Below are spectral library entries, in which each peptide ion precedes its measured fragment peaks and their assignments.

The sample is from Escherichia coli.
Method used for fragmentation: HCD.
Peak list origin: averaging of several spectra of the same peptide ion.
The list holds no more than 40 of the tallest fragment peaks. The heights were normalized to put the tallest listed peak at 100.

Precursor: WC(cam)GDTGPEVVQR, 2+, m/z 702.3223
120.081 9
129.102 17
130.065 15
130.087 16
132.081 13
133.043 23 immonium C(cam)
136.076 12
147.113 30
156.080 8
157.134 11
159.092 100 immonium W
170.060 25
175.119 34 y1
181.061 15
187.087 10
187.107 10
203.066 14
204.113 20
217.082 19 int DT
228.113 7
245.076 18
247.090 14
296.101 8
302.095 18
303.177 17 y2
314.098 15
319.122 19 a2
330.091 11
333.086 9 int C(cam)GD
347.117 24 b2
402.246 26 y3
501.314 16 y4
502.139 12
727.410 46 y6
772.422 23
784.431 62 y7
885.481 56 y8
1000.502 12 y9
1057.526 90 y10
1217.559 29 y11
Chance of being right: 99%